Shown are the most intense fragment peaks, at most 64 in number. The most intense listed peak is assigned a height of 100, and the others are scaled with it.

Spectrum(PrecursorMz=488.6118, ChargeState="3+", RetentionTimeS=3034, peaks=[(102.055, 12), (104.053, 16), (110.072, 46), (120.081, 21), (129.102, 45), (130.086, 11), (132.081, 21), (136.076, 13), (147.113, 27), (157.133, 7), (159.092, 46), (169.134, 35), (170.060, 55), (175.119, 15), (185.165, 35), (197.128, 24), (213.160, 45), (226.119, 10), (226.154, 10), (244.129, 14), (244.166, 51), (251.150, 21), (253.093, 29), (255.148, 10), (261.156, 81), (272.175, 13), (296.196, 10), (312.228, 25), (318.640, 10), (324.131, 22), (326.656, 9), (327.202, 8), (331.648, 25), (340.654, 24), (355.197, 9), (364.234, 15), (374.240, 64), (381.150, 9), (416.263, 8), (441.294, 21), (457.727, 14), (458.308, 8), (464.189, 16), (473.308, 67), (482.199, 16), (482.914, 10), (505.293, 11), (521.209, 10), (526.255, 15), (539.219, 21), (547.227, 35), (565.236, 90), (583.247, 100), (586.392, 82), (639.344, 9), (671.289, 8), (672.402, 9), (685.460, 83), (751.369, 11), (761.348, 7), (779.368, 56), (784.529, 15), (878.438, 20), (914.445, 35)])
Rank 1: DHAGTTPVVLVINK (99%)
Calculated monoisotopic mass: 1462.8144 Da | Mass error: -0.6 ppm | Protein: GTPase Era (era, A1AZ38) | Location: 112-125 | Protein's organism: Paracoccus denitrificans | Measured neutral mass: 1462.814 Da | Order not shown by the fragments: D1-H2
Matched peaks: 583.247 -> b6, 565.236 -> b6-H2O, 685.460 -> y6, 586.392 -> y5, 261.156 -> y2, 473.308 -> y4, 374.240 -> y3, 779.368 -> b8, 110.072 -> imm H, 129.102 -> y1-H2O, 213.160 -> int. VL, 185.165 -> int. VL-CO, 169.134 -> int. PV-CO, 253.093 -> b2, 147.113 -> y1, 331.648 -> b7-H2O²⁺, 312.228 -> int. VVL, 340.654 -> b7²⁺, 197.128 -> int. PV, 324.131 -> b3, 441.294 -> y8²⁺, 878.438 -> b9, 482.199 -> b5, 464.189 -> b5-H2O, 784.529 -> y7, 244.129 -> y2-NH3, 751.369 -> a8, 130.086 -> y1-NH3, 296.196 -> int. PVV, 381.150 -> b4, 327.202 -> int. VIN

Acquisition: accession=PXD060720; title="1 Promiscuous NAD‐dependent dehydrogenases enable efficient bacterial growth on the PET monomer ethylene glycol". Organism(s): Paracoccus denitrificans SD1. Sample conditions: material: cells. The digestion used trypsin. The fragmentation method was HCD, and the measurements were made on Orbitrap Exploris 480.